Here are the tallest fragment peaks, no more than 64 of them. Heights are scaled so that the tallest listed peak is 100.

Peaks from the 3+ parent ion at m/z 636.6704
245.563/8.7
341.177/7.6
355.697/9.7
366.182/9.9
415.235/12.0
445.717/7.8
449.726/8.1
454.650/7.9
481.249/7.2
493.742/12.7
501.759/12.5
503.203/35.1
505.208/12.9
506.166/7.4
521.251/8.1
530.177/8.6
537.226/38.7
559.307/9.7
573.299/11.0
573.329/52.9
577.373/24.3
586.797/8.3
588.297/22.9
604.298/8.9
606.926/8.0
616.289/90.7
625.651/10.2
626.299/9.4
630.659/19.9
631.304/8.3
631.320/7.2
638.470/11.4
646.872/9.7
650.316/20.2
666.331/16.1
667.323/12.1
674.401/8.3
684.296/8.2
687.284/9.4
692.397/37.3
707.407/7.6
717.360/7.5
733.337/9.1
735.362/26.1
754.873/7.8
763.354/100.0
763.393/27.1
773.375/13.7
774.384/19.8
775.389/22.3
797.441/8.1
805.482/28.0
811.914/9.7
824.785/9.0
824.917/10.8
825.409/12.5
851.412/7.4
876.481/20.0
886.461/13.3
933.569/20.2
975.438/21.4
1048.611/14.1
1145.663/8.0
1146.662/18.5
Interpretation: no reliable match
Precursor neutral mass: 1906.989 Da

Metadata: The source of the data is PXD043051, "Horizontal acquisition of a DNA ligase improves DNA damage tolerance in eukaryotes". Sample from Adineta vaga. Sample details: material: whole animal soluble protein extract. The peptides come from proteins digested with trypsin. Acquired on timsTOF Pro.